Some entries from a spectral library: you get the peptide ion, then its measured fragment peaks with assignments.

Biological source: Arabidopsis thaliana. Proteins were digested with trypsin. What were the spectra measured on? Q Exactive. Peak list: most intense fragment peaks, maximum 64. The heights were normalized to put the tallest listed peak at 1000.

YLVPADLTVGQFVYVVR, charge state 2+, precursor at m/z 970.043
(120.082 321) immonium F
(126.056 105)
(129.103 234)
(130.066 45)
(130.087 47)
(136.077 380) immonium Y
(138.056 209)
(141.103 122) int(PA-CO)
(147.114 128)
(159.093 203)
(168.067 52)
(169.098 183) int(PA)
(169.135 53) int(VP-CO)
(175.120 241) y1
(183.151 52)
(185.167 242) int(LV-CO)
(187.144 77) int(LT-CO)
(197.130 84) int(VP)
(201.125 91) int(TV)
(204.088 160)
(211.145 48)
(212.104 76)
(213.162 235) int(LV)
(215.141 71) int(LT)
(249.161 711) a2
(274.189 100) y2
(277.156 841) b2
(284.126 608) int(PAD)
(284.160 44)
(369.218 210)
(373.257 44) y3
(376.226 46) b3
(383.193 47) int(VPAD)
(397.210 269) int(PADL)
(480.247 278)
(498.258 139) int(PADLT)
(520.315 129)
(536.322 165) y4
(579.317 140)
(635.385 101) y5
(779.382 87)
(782.452 297) y6
(782.927 69)
(878.442 150)
(910.531 160) y7
(932.483 50)
(951.531 48)
(967.542 1000) y8
(988.511 51)
(1028.517 45)
(1045.577 78)
(1053.519 95)
(1066.611 516) y9
(1068.599 117)
(1102.585 50)
(1167.658 567) y10
(1169.648 106)
(1201.672 89)
(1280.742 229) y11
(1395.786 221) y12
(1466.777 99)
(1467.802 133)
(1563.866 799) y14
(1566.851 45)
Chance of being right: 0.99

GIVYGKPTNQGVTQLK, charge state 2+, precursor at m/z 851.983
(129.103 536) y1-H2O
(130.087 43) y1-NH3
(136.077 92) immonium Y
(143.119 276) a2
(147.114 78) y1
(171.114 556) b2
(175.120 100)
(186.125 267) int(GK)
(201.088 112)
(225.161 137)
(230.115 49) int(TQ)
(235.146 97) int(VY-CO)
(260.199 85) y2
(263.140 41) int(VY)
(270.183 532) b3
(272.126 122)
(300.157 237)
(304.163 172)
(343.199 69) int(TQL)
(349.189 225) int(YGK)
(363.205 51)
(371.193 307)
(391.199 54)
(433.205 50)
(442.269 55) int(VTQL)
(462.276 65)
(470.263 52)
(489.306 177) y4
(532.275 58)
(543.306 69) y10^2
(597.302 57) int(PTNQGV)
(607.353 60) y11^2
(617.308 42)
(633.324 117)
(635.861 65) y12^2
(645.400 96) y6
(666.842 59)
(702.359 147)
(717.395 114) y13^2
(746.409 106)
(757.875 50)
(766.890 117)
(802.398 126)
(828.413 44)
(842.930 47)
(843.442 75)
(875.450 199)
(887.497 49) y8
(939.494 42)
(988.546 53) y9
(990.479 311)
(1067.592 54) y10-H2O
(1068.581 104) y10-NH3
(1085.601 1000) y10
(1118.576 213)
(1213.693 61) y11
(1214.681 61)
(1215.651 41)
(1233.602 492)
(1270.718 221) y12
(1332.671 185)
(1403.706 85)
(1433.786 137) y13
(1532.776 53)
Chance of being right: 0.99

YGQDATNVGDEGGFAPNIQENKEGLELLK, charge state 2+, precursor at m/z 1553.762
(373.283 102) y3
(424.222 198)
(461.169 129)
(464.180 95) b4
(501.230 113) int(ENKE)
(502.324 165) y4
(553.265 275)
(608.240 165)
(618.254 105) b6-H2O
(626.248 128)
(664.303 195)
(672.431 302) y6
(681.325 297)
(682.327 298)
(697.312 97)
(707.300 98)
(708.306 106)
(725.321 168)
(726.314 230)
(733.287 157) b7-NH3
(750.309 124) b7
(801.479 179) y7
(814.336 92)
(828.394 472)
(829.397 568)
(831.365 126) b8-H2O
(832.355 226) b8-NH3
(849.378 298) b8
(872.384 91)
(873.383 98)
(927.454 97)
(928.462 175)
(1001.438 124)
(1021.422 123) b10
(1043.612 258) y9
(1074.525 145)
(1075.531 344)
(1129.508 110)
(1130.503 202)
(1172.662 193) y10
(1190.547 133)
(1236.616 105)
(1261.582 118)
(1283.679 143) y11-NH3
(1300.734 211) y11
(1301.702 117)
(1322.155 141) y25^2
(1322.676 208)
(1350.662 132)
(1365.683 103)
(1465.588 98) b15-NH3
(1478.782 115)
(1482.610 141) b15
(1535.705 824)
(1536.685 441)
(1544.739 150) parent-H2O^2
(1607.873 119) y14-NH3
(1624.899 1000) y14
(1695.922 291) y15
(1757.859 93)
(1957.052 162) y18
(2086.093 167) y19
(2258.185 299)
(2259.122 283)
Chance of being right: 0.99

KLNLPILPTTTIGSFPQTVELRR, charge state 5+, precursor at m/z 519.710
(120.082 528) immonium F
(129.103 47)
(149.046 40)
(167.056 43)
(171.113 126) int(IG)
(175.120 156) y1
(181.098 78) int(PT-H2O)
(183.150 84) int(LP-CO)
(185.093 54)
(187.145 54)
(198.125 39) int(PQ-CO)
(199.108 89) int(PT)
(211.145 85) int(LP)
(222.656 37) y3^2
(226.120 78) int(PQ)
(264.136 103)
(282.146 102)
(283.688 47) b5^2
(299.063 247)
(324.230 61) int(LPI)
(333.531 187) y8^3
(344.978 33)
(356.231 44) b3
(359.029 42)
(365.182 52)
(383.194 96)
(387.238 72) y6^2
(401.205 52) int(PTTT)
(415.038 55)
(441.323 49) a4
(442.754 49) y7-NH3^2
(444.306 64) y3
(451.263 108) y7^2
(452.285 61) b4-NH3
(469.315 279) b4
(482.272 41)
(491.283 123) y8-NH3^2
(496.280 37)
(499.793 1000) y8^2
(538.380 44)
(566.369 149) b5
(573.333 122) y9^2
(573.827 70)
(616.843 140) y10^2
(636.348 95) y11-H2O^2
(645.355 908) y11^2
(651.460 99) a6
(662.431 41) b6-NH3
(679.454 572) b6
(692.888 34) y12-H2O^2
(701.897 258) y12^2
(752.422 209) y13^2
(756.442 73) y6-NH3
(764.542 46) a7
(773.464 36) y6
(784.929 33)
(792.538 322) b7
(794.436 37) y14-NH3^2
(802.946 228) y14^2
(824.475 43)
(842.478 36)
(853.470 161) y15^2
(981.553 83) y8-NH3
(998.584 39) y8
Chance of being right: 0.99

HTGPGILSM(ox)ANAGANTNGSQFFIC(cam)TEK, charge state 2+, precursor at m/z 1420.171
(129.103 108) y1-H2O
(147.113 108) y1
(175.120 101)
(239.115 253) b2
(276.158 59) y2
(377.205 256) y3
(535.299 136) a6
(537.237 1000) y4
(545.282 153) b6-H2O
(563.298 204) b6
(648.381 61) a7
(650.321 535) y5
(658.370 145) b7-H2O
(676.387 302) b7
(763.417 62) b8
(797.390 461) y6
(846.452 104) b9-CH4SO
(851.450 113)
(910.444 98) b9
(944.458 236) y7
(981.475 154) b10
(1048.539 161)
(1072.510 63) y8
(1095.517 137) b11
(1102.560 118)
(1159.562 154) y9
(1166.555 170) b12
(1216.570 238) y10
(1223.594 108) b13
(1269.616 122)
(1270.099 117)
(1294.614 132) b14
(1295.634 95)
(1301.603 124)
(1330.620 177) y11
(1344.650 59)
(1361.674 62)
(1370.133 60)
(1370.638 164)
(1379.185 226)
(1379.663 516)
(1380.647 297)
(1388.161 777) parent-CH4SO^2
(1401.679 101)
(1402.147 100)
(1402.675 228)
(1403.136 105)
(1405.657 109)
(1410.663 226)
(1411.146 540) parent-H2O^2
(1411.670 590) parent-NH3^2
(1413.081 66)
(1431.657 125) y12
(1545.709 184) y13
(1616.727 127) y14
(1623.763 62) b17
(1673.775 252) y15
(1744.782 148) y16
(1858.825 61) y17
(1859.836 125) y17 13C
(1929.890 114) y18
(1930.851 105)
(2099.947 63) y20-CH4SO
(2100.925 107)
Chance of being right: 0.99